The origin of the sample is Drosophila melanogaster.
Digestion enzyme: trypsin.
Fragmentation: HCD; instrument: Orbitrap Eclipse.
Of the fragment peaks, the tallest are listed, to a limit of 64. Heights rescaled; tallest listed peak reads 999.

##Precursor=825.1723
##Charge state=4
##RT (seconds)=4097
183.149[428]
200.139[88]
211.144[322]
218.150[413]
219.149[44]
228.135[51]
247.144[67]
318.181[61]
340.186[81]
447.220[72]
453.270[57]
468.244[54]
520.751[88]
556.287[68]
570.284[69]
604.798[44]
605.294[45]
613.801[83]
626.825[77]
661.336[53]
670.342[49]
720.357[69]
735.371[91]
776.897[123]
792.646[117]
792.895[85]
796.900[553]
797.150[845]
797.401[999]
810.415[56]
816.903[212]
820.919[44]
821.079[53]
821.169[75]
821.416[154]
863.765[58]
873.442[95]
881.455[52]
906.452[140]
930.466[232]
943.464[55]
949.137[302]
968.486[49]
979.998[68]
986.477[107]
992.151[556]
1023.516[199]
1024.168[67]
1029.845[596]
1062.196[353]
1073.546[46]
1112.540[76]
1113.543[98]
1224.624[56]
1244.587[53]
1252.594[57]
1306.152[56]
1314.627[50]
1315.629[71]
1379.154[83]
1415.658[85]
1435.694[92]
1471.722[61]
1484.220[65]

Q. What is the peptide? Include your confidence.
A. LPLEQQQRC[Carbamidomethyl]VSVNLYSVLREFYQGGDAK [high]

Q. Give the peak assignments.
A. 797.401: y27⁴⁺ iso2 | 797.150: y27⁴⁺ iso1 | 1029.845: y26³⁺ | 992.151: y25³⁺ | 796.900: y27⁴⁺ | 183.149: a2 | 218.150: y2 | 1062.196: y27³⁺ | 211.144: b2 | 949.137: y24³⁺ | 930.466: y16²⁺ | 816.903: y14²⁺ | 1023.516: y18²⁺ | 821.416: precursor-NH3⁴⁺ iso2 | 906.452: y23³⁺ | 776.897: b13²⁺ | 873.442: y15²⁺ | 735.371: y13²⁺ | 200.139: y2-H2O | 340.186: int PLE | 626.825: b10²⁺ | 821.169: precursor-NH3⁴⁺ iso1 | 447.220: y5 | 979.998: y17²⁺ | 863.765: y22³⁺ | 453.270: b4 | 468.244: int PLEQ | 821.079: y21³⁺ | 661.336: b11-H2O²⁺ | 228.135: int NL | 670.342: b11²⁺ | 820.919: precursor-NH3⁴⁺